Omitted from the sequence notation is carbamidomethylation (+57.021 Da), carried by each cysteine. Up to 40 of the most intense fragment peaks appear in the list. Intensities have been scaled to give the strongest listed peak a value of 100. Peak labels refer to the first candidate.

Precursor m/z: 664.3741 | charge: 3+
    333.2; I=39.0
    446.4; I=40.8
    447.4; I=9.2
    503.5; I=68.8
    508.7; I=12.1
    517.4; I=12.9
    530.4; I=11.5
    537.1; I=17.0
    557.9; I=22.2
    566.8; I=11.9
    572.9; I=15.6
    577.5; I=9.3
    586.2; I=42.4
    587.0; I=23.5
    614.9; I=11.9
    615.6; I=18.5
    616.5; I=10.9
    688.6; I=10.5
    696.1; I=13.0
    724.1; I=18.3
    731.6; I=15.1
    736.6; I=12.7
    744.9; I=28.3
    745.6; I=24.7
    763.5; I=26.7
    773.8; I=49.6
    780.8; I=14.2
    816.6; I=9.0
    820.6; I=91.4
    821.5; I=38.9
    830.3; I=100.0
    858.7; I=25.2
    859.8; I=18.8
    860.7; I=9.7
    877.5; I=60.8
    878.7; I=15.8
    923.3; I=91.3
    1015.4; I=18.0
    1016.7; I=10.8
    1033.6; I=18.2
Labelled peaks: 830.3 b18 2+; 820.6 y8; 923.3 b20 2+; 503.5 y5; 877.5 y9; 773.8 b17 2+; 586.2 b13 2+ or b6-H2O; 446.4 y4; 333.2 y3; 821.5 y8 M+1; 744.9 b16 2+; 763.5 y7; 858.7 b19 2+; 557.9 b12 2+ or y12-H2O 2+; 1033.6 y11; 878.7 y9 M+1; 517.4 y11 2+; 508.7 b11 2+ or y11-H2O 2+; 566.8 y12 2+; 688.6 b15 2+; 577.5 b13-H2O 2+; 447.4 y4 M+1
Call: KDGGFVAAIVGVGGFLGIGEK
Conf.: almost certain
Modified residues: none; Chemical formula: C92H147N23O26; Precursor error: +5.9 ppm; Bond coverage: 11 of 20; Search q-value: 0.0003; Precursor neutral mass: 1990.100 Da; Residues whose order the peaks leave open: K1-I9, G11-V12

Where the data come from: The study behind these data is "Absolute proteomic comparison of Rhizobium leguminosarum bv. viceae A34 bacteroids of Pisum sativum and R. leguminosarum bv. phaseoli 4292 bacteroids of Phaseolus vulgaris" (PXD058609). Sample conditions: material: root nodule bacteroids. Proteins were subjected to digestion with trypsin. Fragment spectra were generated by CID and measured on LTQ Orbitrap. Fragment tolerance: 0.5 m/z.